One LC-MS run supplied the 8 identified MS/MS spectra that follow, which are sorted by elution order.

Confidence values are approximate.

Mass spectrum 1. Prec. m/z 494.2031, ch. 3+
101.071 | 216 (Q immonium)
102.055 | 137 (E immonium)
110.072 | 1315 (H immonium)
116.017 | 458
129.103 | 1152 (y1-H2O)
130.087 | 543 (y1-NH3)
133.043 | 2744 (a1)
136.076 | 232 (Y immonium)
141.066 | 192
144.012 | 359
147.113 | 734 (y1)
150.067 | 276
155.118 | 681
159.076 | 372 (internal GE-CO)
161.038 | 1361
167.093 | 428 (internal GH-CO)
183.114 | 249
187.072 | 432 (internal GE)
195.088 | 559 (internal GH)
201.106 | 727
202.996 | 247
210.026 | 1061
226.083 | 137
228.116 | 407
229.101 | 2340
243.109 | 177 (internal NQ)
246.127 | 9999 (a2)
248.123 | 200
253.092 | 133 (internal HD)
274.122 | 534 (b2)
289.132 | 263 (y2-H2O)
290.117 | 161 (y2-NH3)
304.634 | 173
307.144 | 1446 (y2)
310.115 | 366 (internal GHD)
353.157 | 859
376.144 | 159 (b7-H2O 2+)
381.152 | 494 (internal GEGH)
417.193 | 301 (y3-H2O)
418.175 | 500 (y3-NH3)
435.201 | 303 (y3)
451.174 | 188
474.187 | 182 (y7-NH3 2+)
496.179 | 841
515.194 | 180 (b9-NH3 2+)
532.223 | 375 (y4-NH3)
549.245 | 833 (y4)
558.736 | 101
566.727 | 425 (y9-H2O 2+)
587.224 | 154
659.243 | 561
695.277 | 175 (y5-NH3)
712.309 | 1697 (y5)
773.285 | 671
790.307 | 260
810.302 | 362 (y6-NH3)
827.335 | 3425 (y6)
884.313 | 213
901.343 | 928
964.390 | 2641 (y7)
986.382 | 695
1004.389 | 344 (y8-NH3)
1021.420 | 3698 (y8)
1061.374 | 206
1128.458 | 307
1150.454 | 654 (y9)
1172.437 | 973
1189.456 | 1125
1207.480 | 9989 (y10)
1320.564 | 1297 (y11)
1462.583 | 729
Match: C[+57.0215]IGEGHDYNQC[+57.0215]K - 99%
Taxon: Acanthamoeba castellanii
Stretches of unproven order: none

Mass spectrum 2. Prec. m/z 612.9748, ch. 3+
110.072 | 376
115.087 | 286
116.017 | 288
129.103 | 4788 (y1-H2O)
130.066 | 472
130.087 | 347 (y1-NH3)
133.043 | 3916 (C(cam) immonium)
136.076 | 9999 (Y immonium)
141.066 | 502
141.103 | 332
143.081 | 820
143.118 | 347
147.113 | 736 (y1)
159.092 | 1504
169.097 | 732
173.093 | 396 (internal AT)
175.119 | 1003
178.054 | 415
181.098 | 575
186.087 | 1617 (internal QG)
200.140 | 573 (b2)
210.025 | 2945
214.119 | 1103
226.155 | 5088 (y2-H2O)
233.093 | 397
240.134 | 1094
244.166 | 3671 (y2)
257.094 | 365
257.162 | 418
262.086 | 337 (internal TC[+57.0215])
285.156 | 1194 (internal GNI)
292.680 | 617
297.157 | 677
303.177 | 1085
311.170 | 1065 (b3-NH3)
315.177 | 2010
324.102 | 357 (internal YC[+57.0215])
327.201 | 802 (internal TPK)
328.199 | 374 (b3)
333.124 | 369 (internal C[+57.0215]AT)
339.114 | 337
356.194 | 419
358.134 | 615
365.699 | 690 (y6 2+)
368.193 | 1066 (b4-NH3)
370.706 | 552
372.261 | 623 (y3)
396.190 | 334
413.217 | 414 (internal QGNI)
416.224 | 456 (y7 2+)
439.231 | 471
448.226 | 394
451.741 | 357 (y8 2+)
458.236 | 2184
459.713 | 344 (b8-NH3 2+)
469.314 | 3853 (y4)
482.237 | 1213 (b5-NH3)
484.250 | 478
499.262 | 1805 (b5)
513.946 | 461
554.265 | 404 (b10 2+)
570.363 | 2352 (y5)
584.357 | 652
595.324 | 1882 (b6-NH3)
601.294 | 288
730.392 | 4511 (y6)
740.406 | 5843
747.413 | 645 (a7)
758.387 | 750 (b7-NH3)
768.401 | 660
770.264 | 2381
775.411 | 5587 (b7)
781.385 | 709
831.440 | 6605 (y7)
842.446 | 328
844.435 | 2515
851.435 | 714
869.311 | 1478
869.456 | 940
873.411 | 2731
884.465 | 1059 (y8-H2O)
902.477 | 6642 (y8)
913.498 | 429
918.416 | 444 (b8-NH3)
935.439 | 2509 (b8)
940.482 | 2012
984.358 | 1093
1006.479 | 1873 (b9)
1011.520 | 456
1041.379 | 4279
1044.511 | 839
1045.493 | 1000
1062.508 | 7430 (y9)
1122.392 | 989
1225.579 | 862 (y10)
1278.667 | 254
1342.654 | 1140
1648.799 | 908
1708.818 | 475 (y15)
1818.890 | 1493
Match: KAQGNIYC[+57.0215]ATC[+57.0215]TPKPK - 99%
Taxon: Acanthamoeba castellanii
Stretches of unproven order: G4-N5

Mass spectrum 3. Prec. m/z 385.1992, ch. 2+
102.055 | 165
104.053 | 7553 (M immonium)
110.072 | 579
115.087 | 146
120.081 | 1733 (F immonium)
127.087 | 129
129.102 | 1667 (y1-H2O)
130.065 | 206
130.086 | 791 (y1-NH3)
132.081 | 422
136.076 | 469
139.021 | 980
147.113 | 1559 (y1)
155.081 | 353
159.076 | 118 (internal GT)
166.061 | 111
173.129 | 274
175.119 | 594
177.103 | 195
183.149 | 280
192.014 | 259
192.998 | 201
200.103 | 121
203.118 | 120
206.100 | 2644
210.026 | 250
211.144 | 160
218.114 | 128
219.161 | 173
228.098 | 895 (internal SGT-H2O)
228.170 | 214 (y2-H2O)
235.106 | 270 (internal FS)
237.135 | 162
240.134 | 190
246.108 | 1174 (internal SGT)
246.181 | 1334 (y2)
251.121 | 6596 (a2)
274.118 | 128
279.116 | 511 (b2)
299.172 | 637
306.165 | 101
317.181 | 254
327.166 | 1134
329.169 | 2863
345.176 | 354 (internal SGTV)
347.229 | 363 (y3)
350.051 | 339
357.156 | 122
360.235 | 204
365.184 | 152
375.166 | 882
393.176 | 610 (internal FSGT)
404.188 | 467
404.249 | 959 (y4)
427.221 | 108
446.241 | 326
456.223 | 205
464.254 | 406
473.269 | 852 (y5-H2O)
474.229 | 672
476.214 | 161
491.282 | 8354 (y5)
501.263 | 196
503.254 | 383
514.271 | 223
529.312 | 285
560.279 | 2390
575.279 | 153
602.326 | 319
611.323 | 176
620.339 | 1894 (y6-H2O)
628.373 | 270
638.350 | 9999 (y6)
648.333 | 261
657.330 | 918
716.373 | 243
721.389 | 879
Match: MFSGTVK - 99%
Taxon: Acanthamoeba castellanii
Stretches of unproven order: none

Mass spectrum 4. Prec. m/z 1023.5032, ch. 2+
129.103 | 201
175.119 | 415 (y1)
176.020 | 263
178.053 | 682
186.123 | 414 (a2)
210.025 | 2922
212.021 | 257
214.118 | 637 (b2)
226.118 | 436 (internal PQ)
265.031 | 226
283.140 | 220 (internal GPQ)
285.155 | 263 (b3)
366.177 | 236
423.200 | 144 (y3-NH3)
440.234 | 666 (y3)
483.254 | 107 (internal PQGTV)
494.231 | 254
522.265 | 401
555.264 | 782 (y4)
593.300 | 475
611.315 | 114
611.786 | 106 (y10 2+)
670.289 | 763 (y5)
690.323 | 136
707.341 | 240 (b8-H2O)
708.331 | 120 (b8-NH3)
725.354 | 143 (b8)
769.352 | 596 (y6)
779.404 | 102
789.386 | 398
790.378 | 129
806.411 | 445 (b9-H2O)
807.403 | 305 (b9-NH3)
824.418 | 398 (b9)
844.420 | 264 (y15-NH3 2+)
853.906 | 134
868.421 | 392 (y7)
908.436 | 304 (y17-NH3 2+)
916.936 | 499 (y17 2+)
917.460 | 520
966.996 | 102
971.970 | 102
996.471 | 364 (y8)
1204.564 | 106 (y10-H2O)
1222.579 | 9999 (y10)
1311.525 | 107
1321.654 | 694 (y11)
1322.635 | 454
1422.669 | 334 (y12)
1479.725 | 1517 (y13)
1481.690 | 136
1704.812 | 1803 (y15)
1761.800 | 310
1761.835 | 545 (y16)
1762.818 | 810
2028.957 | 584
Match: NVAGPQGTVPEQVVDDQHR - 99%
Taxon: Acanthamoeba castellanii
Stretches of unproven order: N1-V2, P5-Q6, P10-E11, Q17-H18

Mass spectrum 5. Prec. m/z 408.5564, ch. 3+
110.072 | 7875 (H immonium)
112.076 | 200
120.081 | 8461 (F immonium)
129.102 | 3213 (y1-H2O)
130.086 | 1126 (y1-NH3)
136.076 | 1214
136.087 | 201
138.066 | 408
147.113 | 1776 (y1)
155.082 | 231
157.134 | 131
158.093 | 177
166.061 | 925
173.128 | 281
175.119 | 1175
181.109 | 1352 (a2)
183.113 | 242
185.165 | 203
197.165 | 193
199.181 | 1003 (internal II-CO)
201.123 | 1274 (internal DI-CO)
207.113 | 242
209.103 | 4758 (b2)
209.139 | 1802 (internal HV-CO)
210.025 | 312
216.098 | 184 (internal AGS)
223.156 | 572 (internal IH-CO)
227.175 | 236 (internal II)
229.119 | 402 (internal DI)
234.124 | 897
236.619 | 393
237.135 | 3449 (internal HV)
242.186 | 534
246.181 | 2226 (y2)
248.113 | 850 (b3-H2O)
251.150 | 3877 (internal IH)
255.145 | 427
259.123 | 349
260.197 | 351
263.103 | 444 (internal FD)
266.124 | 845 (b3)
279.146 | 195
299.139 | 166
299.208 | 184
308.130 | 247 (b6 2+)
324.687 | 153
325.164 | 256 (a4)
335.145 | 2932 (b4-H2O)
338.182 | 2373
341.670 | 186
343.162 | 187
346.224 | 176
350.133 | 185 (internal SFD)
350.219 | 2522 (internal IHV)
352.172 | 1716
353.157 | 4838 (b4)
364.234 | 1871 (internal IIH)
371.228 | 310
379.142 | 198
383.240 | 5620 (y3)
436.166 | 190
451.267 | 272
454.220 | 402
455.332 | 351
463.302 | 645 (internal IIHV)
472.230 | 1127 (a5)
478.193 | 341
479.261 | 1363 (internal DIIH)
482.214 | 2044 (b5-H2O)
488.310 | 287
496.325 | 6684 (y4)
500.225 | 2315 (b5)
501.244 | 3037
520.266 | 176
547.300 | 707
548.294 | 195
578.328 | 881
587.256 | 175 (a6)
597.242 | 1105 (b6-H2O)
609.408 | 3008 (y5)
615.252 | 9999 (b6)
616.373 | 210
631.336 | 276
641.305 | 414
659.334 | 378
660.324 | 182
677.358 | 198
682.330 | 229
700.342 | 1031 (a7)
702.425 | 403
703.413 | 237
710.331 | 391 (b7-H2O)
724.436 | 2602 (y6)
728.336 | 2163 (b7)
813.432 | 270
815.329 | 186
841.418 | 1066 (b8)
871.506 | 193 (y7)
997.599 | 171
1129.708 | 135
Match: HAGSFDIIHVK - 99%
Taxon: Acanthamoeba castellanii
Stretches of unproven order: H1-A2

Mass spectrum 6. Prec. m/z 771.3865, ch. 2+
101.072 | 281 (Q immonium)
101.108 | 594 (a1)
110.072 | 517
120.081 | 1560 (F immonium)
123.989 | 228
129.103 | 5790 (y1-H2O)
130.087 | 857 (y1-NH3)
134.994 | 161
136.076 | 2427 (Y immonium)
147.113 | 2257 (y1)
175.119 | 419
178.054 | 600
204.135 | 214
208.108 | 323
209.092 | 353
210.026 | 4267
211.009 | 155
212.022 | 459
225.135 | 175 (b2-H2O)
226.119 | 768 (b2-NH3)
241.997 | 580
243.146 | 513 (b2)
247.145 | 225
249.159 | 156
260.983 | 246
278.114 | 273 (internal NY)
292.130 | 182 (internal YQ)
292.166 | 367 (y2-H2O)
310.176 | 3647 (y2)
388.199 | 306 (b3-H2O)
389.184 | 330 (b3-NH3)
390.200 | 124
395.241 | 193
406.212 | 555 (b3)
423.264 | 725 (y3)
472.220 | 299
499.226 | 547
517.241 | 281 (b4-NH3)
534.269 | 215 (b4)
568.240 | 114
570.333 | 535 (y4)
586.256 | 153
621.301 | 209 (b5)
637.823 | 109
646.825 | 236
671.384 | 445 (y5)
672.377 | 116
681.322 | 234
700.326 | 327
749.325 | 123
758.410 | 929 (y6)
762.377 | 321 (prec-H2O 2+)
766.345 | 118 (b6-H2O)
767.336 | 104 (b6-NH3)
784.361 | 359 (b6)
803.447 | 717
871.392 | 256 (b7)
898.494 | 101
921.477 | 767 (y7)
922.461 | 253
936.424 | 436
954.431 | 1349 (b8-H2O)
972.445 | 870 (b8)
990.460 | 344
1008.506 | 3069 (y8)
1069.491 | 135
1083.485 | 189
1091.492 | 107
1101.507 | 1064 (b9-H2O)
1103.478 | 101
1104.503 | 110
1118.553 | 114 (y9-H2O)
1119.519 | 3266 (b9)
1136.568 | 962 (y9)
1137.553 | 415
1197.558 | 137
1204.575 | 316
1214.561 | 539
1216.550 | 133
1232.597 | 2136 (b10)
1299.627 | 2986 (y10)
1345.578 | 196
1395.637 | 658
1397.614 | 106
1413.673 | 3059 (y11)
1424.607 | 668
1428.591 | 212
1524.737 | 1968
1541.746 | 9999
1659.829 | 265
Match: KNYQSYSTFIYK - 99%
Taxon: Acanthamoeba castellanii
Stretches of unproven order: none

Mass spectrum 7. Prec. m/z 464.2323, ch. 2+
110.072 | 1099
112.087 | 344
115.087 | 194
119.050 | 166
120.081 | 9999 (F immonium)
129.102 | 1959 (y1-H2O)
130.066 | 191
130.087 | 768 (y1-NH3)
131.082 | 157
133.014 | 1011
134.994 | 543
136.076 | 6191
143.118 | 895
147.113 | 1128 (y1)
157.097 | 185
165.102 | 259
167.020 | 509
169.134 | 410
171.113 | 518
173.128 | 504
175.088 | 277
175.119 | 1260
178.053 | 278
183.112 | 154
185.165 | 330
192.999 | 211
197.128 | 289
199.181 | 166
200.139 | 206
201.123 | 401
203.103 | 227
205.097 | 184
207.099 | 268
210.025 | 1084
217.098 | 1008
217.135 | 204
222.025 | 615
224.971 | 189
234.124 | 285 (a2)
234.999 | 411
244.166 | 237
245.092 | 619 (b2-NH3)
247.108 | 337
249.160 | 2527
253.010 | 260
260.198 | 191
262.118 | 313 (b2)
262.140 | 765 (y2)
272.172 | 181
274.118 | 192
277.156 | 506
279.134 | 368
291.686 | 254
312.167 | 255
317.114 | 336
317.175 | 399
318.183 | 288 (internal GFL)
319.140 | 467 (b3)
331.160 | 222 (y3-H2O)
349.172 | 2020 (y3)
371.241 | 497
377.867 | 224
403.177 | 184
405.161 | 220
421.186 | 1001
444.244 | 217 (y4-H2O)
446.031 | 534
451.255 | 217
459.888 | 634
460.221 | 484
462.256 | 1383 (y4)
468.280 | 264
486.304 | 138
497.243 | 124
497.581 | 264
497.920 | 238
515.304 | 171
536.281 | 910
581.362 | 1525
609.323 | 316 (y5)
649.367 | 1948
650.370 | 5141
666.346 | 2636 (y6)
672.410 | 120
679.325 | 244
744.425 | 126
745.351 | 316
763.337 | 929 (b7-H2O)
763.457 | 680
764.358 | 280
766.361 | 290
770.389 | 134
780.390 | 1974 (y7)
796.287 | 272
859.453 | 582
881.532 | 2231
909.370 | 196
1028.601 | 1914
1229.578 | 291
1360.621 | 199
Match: FNGFLSDK - 99%
Taxon: Acanthamoeba castellanii
Stretches of unproven order: none

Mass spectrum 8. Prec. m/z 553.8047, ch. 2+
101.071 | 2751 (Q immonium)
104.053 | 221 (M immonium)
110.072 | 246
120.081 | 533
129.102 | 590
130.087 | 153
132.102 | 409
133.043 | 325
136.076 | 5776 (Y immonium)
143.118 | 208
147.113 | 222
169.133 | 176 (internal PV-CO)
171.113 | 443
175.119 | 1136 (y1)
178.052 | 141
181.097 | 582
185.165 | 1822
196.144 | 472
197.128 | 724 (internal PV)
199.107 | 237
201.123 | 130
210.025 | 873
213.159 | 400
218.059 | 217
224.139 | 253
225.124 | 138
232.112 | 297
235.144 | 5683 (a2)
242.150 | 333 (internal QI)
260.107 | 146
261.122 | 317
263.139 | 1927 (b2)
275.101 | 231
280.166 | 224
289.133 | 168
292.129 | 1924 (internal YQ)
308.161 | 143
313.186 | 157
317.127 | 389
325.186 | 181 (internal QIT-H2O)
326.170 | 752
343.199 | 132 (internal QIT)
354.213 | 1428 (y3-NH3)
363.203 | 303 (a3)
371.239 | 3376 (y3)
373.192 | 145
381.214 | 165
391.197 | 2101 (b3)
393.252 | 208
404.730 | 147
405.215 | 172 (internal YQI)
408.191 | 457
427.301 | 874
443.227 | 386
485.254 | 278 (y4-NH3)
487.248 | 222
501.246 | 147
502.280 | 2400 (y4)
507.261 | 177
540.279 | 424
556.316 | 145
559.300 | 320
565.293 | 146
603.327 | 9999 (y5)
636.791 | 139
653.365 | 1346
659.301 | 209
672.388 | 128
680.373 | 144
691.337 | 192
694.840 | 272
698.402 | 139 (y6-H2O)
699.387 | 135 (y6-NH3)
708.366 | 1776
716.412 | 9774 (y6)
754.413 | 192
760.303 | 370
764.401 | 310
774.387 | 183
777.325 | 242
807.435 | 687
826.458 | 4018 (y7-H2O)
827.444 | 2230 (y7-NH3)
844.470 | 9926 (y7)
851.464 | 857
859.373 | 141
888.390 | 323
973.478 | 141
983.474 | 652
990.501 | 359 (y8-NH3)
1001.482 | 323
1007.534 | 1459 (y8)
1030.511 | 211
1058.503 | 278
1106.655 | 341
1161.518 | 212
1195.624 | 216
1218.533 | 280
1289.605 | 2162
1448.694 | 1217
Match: VYQITMPVR - 99%
Taxon: Acanthamoeba castellanii
Stretches of unproven order: P7-V8

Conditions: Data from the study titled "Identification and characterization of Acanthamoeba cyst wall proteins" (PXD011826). The sample was taken from Acanthamoeba castellanii str. Neff. Proteomic identification of cyst wall proteins of Acanthamoeba castellanii from purified mature cyst walls. Biological replicates were digested in solution or in gel with trypsin or chymotrypsin and analysed by LC-MS/MS to identify lectin families. The sample: strain: Neff; material: purified mature cyst walls. Proteins were cut into peptides with trypsin.